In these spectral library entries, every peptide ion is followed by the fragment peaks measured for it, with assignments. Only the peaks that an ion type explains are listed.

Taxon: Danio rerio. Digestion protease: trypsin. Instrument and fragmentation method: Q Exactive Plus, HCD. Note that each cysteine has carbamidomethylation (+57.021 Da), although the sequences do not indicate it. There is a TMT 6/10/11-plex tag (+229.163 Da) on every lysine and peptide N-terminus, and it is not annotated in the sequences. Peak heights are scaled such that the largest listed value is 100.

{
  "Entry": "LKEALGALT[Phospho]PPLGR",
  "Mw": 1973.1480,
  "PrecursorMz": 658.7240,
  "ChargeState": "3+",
  "peaks": [[175.12, 9, "y1+"], [230.17, 31, "intact tag"], [350.76, 17, "b2++"], [415.28, 15, "b3++"], [450.80, 15, "b4++"], [507.34, 12, "b5++"], [535.85, 19, "b6++"], [539.33, 100, "y5+"], [571.37, 25, "b7++"], [626.06, 99, "parent-H3PO4+++"], [669.43, 93, "b9-H3PO4++"]]
}
Estimated confidence: almost certain

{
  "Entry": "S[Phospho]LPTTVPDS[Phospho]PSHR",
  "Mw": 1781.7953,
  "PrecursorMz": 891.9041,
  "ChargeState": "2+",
  "peaks": [[175.12, 32, "y1+"], [230.17, 24, "intact tag"], [312.18, 10, "y2+"], [397.17, 25, "b1+"], [412.27, 63, "b2-H3PO4+"], [496.26, 72, "y4+"], [510.25, 7, "b2+"], [565.28, 18, "y5-H3PO4+"], [663.26, 10, "y5+"], [711.42, 6, "b5-H3PO4+"], [777.36, 31, "y7-H3PO4+"], [810.49, 13, "b6-H3PO4+"], [842.91, 70, "parent-H3PO4++"], [843.41, 100, "parent-H3PO4++ M+1"], [875.34, 19, "y7+"], [908.46, 6, "b6+"], [1022.57, 9, "b8-H3PO4+"], [1120.54, 6, "b8+"], [1175.57, 23, "y11-H3PO4+"], [1273.55, 6, "y11+"]]
}
Estimated confidence: almost certain

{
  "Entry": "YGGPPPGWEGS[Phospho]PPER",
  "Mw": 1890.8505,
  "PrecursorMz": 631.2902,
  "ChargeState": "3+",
  "peaks": [[159.09, 21, "immonium W"], [175.12, 11, "y1+"], [230.17, 9, "intact tag"], [252.13, 2, "internal GPP"], [401.21, 4, "y3+"], [450.25, 3, "b2+"], [479.28, 3, "a3+"], [498.27, 35, "y4+"], [507.27, 100, "b3+"], [604.33, 9, "b4+"], [624.31, 19, "y6-H3PO4+"], [722.28, 3, "y6+"], [753.35, 9, "y7-H3PO4+"], [833.32, 2, "y7-H2O+"], [855.45, 13, "b7+"], [939.43, 4, "y8-H3PO4+"], [996.45, 9, "y9-H3PO4+"], [1093.50, 16, "y10-H3PO4+"]]
}
Estimated confidence: almost certain